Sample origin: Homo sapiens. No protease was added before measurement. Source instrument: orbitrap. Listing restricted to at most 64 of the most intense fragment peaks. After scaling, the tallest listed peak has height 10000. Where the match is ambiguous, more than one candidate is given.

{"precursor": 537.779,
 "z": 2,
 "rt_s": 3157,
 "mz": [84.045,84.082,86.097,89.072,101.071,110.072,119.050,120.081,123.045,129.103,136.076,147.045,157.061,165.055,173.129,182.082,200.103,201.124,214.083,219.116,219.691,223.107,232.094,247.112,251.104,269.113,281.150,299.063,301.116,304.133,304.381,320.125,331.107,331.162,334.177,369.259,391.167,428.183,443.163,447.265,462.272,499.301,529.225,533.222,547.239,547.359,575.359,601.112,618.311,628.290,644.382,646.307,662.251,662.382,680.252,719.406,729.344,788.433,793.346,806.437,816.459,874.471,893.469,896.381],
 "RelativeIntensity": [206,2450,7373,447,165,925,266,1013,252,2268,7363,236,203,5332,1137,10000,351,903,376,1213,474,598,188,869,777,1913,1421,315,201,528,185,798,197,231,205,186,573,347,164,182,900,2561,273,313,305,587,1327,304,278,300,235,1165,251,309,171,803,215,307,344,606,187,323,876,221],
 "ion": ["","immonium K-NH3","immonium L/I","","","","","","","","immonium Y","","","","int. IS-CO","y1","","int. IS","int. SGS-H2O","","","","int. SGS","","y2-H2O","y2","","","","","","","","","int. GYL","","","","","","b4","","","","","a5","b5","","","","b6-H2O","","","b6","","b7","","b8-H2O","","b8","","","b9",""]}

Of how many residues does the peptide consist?
The peptide has 10 residues.

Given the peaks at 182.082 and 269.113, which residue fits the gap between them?
The distance between the peaks is 87.031, which fits the residue mass of serine (S), 87.032.

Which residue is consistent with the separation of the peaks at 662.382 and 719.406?
Gap 57.024: glycine (G), residue mass 57.021.

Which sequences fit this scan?
#1 KGYLISGSSY, probability 99%